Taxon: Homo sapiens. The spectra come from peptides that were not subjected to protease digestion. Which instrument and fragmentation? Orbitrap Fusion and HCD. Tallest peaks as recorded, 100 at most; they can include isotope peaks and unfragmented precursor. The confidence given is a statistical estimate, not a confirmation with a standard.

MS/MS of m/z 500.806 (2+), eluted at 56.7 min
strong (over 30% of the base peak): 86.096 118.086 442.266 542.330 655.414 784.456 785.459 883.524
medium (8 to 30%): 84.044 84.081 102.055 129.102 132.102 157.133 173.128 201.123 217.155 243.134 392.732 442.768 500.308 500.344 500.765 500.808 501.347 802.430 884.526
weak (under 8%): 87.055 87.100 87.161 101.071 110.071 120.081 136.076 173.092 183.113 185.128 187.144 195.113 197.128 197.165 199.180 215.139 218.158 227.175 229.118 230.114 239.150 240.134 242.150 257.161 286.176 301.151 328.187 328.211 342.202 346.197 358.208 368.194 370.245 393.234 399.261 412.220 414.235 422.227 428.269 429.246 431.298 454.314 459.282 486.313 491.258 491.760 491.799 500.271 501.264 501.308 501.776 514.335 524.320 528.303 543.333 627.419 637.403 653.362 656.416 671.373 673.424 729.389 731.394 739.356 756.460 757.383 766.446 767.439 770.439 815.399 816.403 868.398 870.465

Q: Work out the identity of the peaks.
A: y1 +V 118.086 | y2 +V 217.155 | y3 +E 346.197 | y4 +I 459.282 | b2 +KQ 257.161 | b3 +T 358.208 | b4 +A 429.246 | b5 +I 542.330 | b6 +I 655.414 | b6²⁺ 328.211 | b7 +E 784.456 | b7²⁺ 392.732 | b8 +V 883.524 | b8²⁺ 442.266 | y3-H2O 328.187 | b2-H2O 239.150 | b2-NH3 240.134 | b4-NH3 412.220 | b5-H2O 524.320 | b6-H2O 637.403 | b7-H2O 766.446 | a5 514.335 | a6 627.419 | a7 756.460 | precursor-H2O²⁺ 491.799 | precursor²⁺ 500.808 | internal AI-CO 157.133 | internal TA 173.092 | internal AI 185.128 | internal II-CO 199.180 | internal EV-CO 201.123 | internal IE-CO 215.139 | internal II 227.175 | internal EV 229.118 | internal QT 230.114 | internal IE 243.134 | internal TAI 286.176 | internal QTA 301.151 | internal IEV 342.202 | internal TAII 399.261 | internal QTAI 414.235 | imm(E-H2O) 84.044 | imm(K-NH3) 84.081 | imm(L/I) 86.096 | imm(Q) 101.071 | imm(E) 102.055 | imm(L/I)+i 87.100 | y2+i 218.158 | b7²⁺+i 393.234 | b8²⁺+i 442.768 | precursor²⁺+i 501.308 | b5+i 543.333 | b6+i 656.416 | b7+i 785.459 | b8+i 884.526

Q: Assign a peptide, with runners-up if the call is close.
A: KQTAIIEVV, 99%